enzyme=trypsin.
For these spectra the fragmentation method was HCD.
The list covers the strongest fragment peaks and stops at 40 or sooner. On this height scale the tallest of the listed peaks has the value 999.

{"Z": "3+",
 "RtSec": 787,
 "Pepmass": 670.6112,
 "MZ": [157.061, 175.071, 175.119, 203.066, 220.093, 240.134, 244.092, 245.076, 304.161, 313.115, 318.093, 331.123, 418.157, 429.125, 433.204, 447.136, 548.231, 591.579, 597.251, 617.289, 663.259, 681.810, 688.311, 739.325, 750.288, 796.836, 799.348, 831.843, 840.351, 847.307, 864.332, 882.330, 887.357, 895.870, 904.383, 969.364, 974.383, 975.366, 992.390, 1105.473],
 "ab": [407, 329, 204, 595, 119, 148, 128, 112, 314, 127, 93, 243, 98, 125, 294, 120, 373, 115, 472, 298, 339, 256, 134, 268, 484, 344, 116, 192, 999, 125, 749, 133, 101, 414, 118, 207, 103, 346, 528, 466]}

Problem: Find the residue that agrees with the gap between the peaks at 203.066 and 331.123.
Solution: Gap of 128.057 observed, consistent with residue mass 128.059 for glutamine (Q).

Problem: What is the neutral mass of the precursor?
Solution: First m/z − 1.00728, then × 3: 2008.812 Da.

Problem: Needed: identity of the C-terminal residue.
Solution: That is arginine (R).

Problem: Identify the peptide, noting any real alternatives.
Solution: SDQSDDEKIQNSDDEER (99%)

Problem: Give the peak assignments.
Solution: 175.119 -> y1 | 304.161 -> y2 | 433.204 -> y3 | 548.231 -> y4 | 663.259 -> y5 | 750.288 -> y6 | 864.332 -> y7 | 992.390 -> y8 | 1105.473 -> y9 | 617.289 -> y10^2 | 681.810 -> y11^2 | 739.325 -> y12^2 | 796.836 -> y13^2 | 840.351 -> y14^2 | 904.383 -> y15^2 | 203.066 -> b2 | 331.123 -> b3 | 418.157 -> b4 | 847.307 -> y7-NH3 | 974.383 -> y8-H2O | 975.366 -> y8-NH3 | 831.843 -> y14-NH3^2 | 895.870 -> y15-NH3^2 | 313.115 -> b3-H2O | 175.071 -> a2 | 244.092 -> internal-DQ | 245.076 -> internal-DE | 318.093 -> internal-SDD | 447.136 -> internal-SDDE

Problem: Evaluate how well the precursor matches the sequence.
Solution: The calculated m/z is 670.6104, so the error is +1.2 ppm.

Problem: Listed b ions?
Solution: b2, b3 and b4.